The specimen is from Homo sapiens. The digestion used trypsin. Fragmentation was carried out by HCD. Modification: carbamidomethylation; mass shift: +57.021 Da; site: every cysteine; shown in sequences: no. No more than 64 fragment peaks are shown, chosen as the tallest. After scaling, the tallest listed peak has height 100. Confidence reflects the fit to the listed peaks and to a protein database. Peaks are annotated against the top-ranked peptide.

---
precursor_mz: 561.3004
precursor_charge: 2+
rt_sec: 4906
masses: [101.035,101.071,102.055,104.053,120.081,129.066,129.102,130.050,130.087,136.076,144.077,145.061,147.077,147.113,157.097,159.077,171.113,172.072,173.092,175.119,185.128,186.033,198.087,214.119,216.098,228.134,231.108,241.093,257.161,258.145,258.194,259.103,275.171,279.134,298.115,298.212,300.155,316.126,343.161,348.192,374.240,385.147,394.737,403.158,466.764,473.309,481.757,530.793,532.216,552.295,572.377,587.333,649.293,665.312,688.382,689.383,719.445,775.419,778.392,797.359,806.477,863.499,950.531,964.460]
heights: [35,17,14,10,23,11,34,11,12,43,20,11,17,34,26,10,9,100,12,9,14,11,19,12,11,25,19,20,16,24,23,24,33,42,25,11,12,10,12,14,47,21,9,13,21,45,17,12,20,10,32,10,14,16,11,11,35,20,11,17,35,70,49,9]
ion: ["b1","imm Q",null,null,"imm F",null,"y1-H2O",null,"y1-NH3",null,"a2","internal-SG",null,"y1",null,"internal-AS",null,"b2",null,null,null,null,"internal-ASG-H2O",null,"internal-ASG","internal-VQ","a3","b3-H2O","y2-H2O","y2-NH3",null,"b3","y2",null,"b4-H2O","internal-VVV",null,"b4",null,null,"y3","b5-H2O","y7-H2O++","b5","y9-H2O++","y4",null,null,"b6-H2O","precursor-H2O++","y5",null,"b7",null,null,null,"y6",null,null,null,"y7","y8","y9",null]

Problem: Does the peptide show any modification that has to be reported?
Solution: Yes, it has carbamylation on the N-terminus.

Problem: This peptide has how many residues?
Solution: Residues: 11.

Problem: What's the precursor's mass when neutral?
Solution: Take the m/z, subtract 1.00728, multiply what remains by 2, and you get 1120.586 Da.

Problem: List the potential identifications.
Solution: {"[Carbamyl]-GASGSFVVVQK": "99%"}

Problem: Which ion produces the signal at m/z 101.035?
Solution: At m/z 101.035 the ion is b1, which denotes the first residue (G), charge 1+.

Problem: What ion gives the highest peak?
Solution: The peak at m/z 172.072 is assigned to b2, which represents the first 2 residues (GA), charge 1+.

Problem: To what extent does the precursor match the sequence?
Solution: Calculated m/z 561.3011 implies an error of -1.3 ppm.